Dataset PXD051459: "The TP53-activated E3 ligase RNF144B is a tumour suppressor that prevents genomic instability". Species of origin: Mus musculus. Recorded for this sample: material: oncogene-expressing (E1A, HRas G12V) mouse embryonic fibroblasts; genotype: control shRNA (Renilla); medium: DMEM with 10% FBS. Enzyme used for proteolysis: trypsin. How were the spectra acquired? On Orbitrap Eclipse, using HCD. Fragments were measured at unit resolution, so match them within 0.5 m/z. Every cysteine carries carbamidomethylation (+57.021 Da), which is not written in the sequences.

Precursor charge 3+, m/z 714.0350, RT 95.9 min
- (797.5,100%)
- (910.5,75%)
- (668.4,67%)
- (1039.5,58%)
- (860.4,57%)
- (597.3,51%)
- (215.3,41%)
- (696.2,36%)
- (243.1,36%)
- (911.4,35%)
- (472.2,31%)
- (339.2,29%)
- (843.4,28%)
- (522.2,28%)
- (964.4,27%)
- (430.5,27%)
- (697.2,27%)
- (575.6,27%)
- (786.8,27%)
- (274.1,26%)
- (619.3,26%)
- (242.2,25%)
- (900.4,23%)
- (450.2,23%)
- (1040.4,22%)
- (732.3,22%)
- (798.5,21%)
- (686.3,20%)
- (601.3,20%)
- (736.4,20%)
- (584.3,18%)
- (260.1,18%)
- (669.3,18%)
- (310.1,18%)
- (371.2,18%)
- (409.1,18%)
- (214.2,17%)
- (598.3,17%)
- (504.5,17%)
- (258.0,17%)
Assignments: 274.1 b2, 310.1 b5²⁺, 450.2 y3, 522.2 b4, 584.3 y9²⁺, 597.3 y4, 598.3 y4 isotope, 601.3 b5-H2O, 619.3 b5, 668.4 y5, 669.3 y5 isotope, 732.3 b6, 797.5 y6, 798.5 y6 isotope, 843.4 b7-NH3, 860.4 b7 or y14²⁺, 910.5 y7, 911.4 y7 isotope, 1039.5 y8, 1040.4 y8 isotope
Top candidate: ICFTPIQLQELEAFFQR (confident, 99%)
Calculated monoisotopic mass: 2139.0823 Da; Precursor mass error: +0.4 ppm; Share of listed intensity explained: 59%; Bond coverage: 11 of 16; Stretches of unproven order: I1-C2, F3-T4, Q7-L8, F15-R17